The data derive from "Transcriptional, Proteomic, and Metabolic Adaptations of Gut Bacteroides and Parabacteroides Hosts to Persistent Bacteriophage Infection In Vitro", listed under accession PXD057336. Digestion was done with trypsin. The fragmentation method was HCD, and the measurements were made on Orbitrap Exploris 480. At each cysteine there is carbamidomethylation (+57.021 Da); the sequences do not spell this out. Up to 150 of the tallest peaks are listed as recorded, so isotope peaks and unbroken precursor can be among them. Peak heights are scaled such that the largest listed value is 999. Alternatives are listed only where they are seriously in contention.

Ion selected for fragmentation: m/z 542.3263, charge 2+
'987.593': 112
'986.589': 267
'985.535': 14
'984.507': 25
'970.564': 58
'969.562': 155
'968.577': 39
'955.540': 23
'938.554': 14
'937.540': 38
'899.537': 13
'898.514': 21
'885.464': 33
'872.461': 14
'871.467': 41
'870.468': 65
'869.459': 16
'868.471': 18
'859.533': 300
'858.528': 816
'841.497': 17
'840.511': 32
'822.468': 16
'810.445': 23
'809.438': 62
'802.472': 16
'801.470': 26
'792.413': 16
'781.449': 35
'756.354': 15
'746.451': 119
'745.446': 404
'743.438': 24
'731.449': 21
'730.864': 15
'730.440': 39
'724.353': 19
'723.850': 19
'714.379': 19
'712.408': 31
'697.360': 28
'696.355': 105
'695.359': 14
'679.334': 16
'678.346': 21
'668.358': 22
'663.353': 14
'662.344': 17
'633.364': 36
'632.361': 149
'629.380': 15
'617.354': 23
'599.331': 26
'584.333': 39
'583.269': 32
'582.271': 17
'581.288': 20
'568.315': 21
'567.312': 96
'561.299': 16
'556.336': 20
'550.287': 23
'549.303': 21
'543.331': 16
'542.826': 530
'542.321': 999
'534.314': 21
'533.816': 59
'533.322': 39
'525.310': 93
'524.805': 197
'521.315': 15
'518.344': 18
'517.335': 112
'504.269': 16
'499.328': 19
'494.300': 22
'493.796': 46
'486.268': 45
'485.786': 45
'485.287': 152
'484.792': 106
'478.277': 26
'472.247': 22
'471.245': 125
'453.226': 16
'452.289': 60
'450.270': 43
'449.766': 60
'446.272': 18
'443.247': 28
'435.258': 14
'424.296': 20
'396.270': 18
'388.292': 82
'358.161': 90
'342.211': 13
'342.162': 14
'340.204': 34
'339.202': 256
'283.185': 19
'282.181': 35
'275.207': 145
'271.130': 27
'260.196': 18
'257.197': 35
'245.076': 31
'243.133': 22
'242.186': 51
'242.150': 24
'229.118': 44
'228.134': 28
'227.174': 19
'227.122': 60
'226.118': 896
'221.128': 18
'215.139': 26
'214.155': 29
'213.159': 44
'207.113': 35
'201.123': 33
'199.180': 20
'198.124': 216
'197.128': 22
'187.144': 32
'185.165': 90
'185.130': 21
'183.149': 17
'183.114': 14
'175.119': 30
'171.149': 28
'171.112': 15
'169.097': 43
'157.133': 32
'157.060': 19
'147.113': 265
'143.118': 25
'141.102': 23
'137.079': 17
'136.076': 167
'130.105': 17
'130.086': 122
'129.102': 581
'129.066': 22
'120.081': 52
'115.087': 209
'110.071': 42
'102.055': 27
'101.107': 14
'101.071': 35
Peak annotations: y1 +K (147.113) | y2 +K (275.207) | y3 +L (388.292) | y4 +E (517.335) | y5 +D (632.361) | y6 +I (745.446) | y7 +I (858.528) | y8 +Q (986.589) | y8++ (493.796) | b2 +PQ (226.118) | b3 +I (339.202) | b4 +I (452.289) | b5 +D (567.312) | b6 +E (696.355) | b7 +L (809.438) | b8 +K (937.540) | y1-H2O (129.102) | y1-NH3 (130.086) | y2-H2O (257.197) | y4-H2O (499.328) | y7-H2O (840.511) | y7-NH3 (841.497) | y8-H2O (968.577) | y8-NH3 (969.562) | y8-H2O++ (484.792) | y8-NH3++ (485.287) | b4-NH3 (435.258) | b5-H2O (549.303) | b5-NH3 (550.287) | b6-H2O (678.346) | b6-NH3 (679.334) | b7-NH3 (792.413) | a2 (198.124) | a6 (668.358) | a7 (781.449) | precursor-H2O++ (533.322) | precursor-NH3++ (533.816) | precursor++ (542.321) | internal II-CO (199.180) | internal ID-CO (201.123) | internal QI-CO (214.155) | internal EL-CO (215.139) | internal II (227.174) | internal ID (229.118) | internal QI (242.150) | internal LK (242.186) | internal EL (243.133) | internal DE (245.076) | internal IDE (358.161) | internal IIDE (471.245) | imm Q (101.071) | imm K (101.107) | imm E (102.055) | y1-H2O 13C (130.105) | b2 13C (227.122) | b3 13C (340.204) | internal IIDE 13C (472.247) | y8-NH3++ 13C (485.786) | y8++ 13C (494.300) | precursor-NH3++ 13C (534.314) | precursor++ 13C (542.826) | precursor++ 13C2 (543.331) | b5 13C (568.315) | y5 13C (633.364) | b6 13C (697.360) | y6 13C (746.451) | b7 13C (810.445) | y7 13C (859.533) | y8-NH3 13C (970.564) | y8 13C (987.593)
Sequences that fit:
#1 PQIIDELKK (99%)
Modifications: none
Precursor mass error: +4.1 ppm
Intensity explained: 77%
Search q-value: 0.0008
Observed mass: 1082.638 Da
Cleavage: one end was not made by the enzyme